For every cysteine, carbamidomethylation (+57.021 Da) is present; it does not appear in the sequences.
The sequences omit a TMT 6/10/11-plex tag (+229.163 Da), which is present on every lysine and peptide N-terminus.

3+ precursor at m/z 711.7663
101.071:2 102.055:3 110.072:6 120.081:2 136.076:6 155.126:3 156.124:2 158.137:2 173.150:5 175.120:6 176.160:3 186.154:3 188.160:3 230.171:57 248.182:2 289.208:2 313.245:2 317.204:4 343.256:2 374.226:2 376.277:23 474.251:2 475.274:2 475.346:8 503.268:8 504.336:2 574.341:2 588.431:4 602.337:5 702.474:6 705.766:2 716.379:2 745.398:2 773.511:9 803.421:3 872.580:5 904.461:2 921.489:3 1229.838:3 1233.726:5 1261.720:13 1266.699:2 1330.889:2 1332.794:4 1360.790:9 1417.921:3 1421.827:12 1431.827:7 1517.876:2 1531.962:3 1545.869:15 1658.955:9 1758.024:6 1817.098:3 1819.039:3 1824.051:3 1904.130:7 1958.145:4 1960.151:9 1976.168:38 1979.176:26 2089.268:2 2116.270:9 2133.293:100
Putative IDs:
- SGEVNSTKVANLVK | 0.99
Modifications: only the fixed ones | Molecular formula: C85[13C]12H168N21[15N]3O28 | Precursor error: -0.1 ppm | Cleavages seen: 13 of 13 | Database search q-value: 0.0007 | Organism: Homo sapiens
Assigned peaks:
101.071 2 ?
102.055 3 imm(E)
110.072 6 ?
120.081 2 ?
136.076 6 ?
155.126 3 ?
156.124 2 ?
158.137 2 ?
173.150 5 ?
175.120 6 ?
176.160 3 ?
186.154 3 ?
188.160 3 ?
230.171 57 tag ion
248.182 2 ?
289.208 2 a1
313.245 2 ?
317.204 4 b1
343.256 2 ?
374.226 2 b2
376.277 23 y1
474.251 2 ?
475.274 2 a3
475.346 8 y2
503.268 8 b3
504.336 2 ?
574.341 2 a4
588.431 4 y3
602.337 5 b4
702.474 6 y4
705.766 2 precursor-H2O(3+)
716.379 2 b5
745.398 2 ?
773.511 9 y5
803.421 3 b6
872.580 5 y6
904.461 2 b7
921.489 3 ?
1229.838 3 y7
1233.726 5 a8
1261.720 13 b8
1266.699 2 ?
1330.889 2 y8
1332.794 4 a9
1360.790 9 b9
1417.921 3 y9
1421.827 12 ?
1431.827 7 b10
1517.876 2 a11
1531.962 3 y10
1545.869 15 b11
1658.955 9 b12
1758.024 6 b13
1817.098 3 y13
1819.039 3 ?
1824.051 3 ?
1904.130 7 ?
1958.145 4 ?
1960.151 9 ?
1976.168 38 ?
1979.176 26 ?
2089.268 2 ?
2116.270 9 ?
2133.293 100 precursor

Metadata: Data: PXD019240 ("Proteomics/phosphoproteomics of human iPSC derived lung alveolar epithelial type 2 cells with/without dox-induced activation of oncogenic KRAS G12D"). Source organism: Homo sapiens. The sample: strain: iPSC line with NKX2-1 GFP and SFTPC tdTomato reporters; material: iPSC-derived alveolar epithelial type 2 cells; genotype: doxycycline-inducible KRAS G12D in AAVS1; extract: whole proteome; tmt mix: doxycycline vs vehicle. Proteolytic enzyme: trypsin. Measured on Q Exactive HF-X. Charge deconvolution was applied to those fragments whose charge was readable.